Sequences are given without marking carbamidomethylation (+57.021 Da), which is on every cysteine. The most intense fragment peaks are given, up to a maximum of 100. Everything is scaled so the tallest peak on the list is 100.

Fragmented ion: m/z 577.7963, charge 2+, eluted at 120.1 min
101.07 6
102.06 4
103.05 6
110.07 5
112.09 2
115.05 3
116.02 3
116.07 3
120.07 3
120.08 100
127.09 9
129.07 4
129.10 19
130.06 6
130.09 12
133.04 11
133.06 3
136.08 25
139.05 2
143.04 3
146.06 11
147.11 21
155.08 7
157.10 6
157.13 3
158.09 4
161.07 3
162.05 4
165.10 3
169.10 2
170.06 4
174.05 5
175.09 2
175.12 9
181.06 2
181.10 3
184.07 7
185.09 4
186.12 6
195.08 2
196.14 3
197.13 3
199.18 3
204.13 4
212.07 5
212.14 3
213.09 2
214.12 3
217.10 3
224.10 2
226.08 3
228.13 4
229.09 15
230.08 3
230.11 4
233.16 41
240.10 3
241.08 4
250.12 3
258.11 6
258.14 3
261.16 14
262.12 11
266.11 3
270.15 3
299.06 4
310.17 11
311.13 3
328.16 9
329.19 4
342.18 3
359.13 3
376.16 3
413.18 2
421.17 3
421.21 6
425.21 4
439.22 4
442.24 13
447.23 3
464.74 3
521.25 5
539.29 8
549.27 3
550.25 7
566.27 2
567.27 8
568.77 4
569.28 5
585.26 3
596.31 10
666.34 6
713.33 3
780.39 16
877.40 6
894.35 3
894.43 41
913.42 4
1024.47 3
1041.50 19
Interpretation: IFNNVQEYK - 99%
Molecular formula: C53H79N13O16; Calculated monoisotopic mass: 1153.5768 Da; Mass error: +1.1 ppm; Matched intensity: 63%; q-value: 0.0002; Source protein: S-methyl-5'-thioadenosine phosphorylase (Bm1716, A0A0K0J2R9); Taxon: Brugia malayi; Observed mass: 1153.578 Da; Residues whose order the peaks leave open: none
Explained peaks: 101.07: immonium Q, 102.06: immonium E, 120.08: immonium F, 129.10: y1-H2O, 130.09: y1-NH3, 136.08: immonium Y, 147.11: y1, 186.12: internal NV-CO, 214.12: internal NV, 228.13: internal VQ, 229.09: internal NN, 230.11: internal QE-CO, 233.16: a2, 240.10: internal QE-H2O, 258.11: internal QE, 261.16: b2, 262.12: internal FN, 310.17: y2, 328.16: internal NNV, 342.18: internal NVQ, 376.16: internal FNN, 421.17: internal QEY, 421.21: y3-H2O, 439.22: y3, 521.25: y8++, 549.27: y4-H2O, 550.25: y4-NH3, 567.27: y4, 569.28: prec-NH3++, 666.34: y5, 780.39: y6, 877.40: y7-NH3, 894.43: y7, 1024.47: y8-NH3, 1041.50: y8

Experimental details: In terms of species, the sample is from Brugia malayi. Sample details: material: whole worms; time: adult male; treatment: PNGase F deglycosylation in 18O water; extract: total tryptic peptides (no enrichment). Digestion protease: trypsin. Spectra were acquired on Q Exactive.